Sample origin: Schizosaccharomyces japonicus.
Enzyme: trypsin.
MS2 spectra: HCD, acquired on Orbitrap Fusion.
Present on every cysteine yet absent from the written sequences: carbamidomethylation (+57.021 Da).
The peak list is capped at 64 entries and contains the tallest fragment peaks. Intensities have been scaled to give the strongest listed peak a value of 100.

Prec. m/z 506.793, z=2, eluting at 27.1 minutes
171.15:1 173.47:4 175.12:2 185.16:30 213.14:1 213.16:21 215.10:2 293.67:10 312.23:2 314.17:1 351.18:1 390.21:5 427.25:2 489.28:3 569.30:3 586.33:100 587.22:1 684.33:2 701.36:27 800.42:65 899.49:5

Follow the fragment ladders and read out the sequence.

Converting the precursor at m/z 506.793 (2+) to neutral mass gives 1011.571 Da.

Here is the y series, read from the C-terminus and starting from water plus a proton (19.018):
y1 175.12: +156.10 = R
y3 390.21: +215.09 = maybe N + T, or Q + S; order not shown
y4 489.28: +99.07 = V
y5 586.33: +97.05 = P
y6 701.36: +115.03 = D
y7 800.42: +99.06 = V
y8 899.49: +99.07 = V
Intact peptide (MH+) less the final y ion: 113.09 = L/I

Stepping through the b ions from the N-terminus, beginning from a proton (1.007):
b2 213.16: +212.15 = maybe L/I + V; order not shown
b3 312.23: +99.07 = V
b4 427.25: +115.02 = D

From these steps alone: LVVDPV[215.09]R. I and L are not distinguished.

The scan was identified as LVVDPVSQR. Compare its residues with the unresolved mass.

The gap of 215.09 is SQ, calculated 215.091.
Its calculated mass is 1011.571 Da, and the precursor gives 1011.571.

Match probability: 0.99
Fragment ions:
y1: 175.12
a2: 185.16
b2: 213.16
int(VD): 215.10
y5(2+): 293.67
b3: 312.23
int(VVD): 314.17
y6(2+): 351.18
y3: 390.21
b4: 427.25
y4: 489.28
y5-NH3: 569.30
y5: 586.33
y6-NH3: 684.33
y6: 701.36
y7: 800.42
y8: 899.49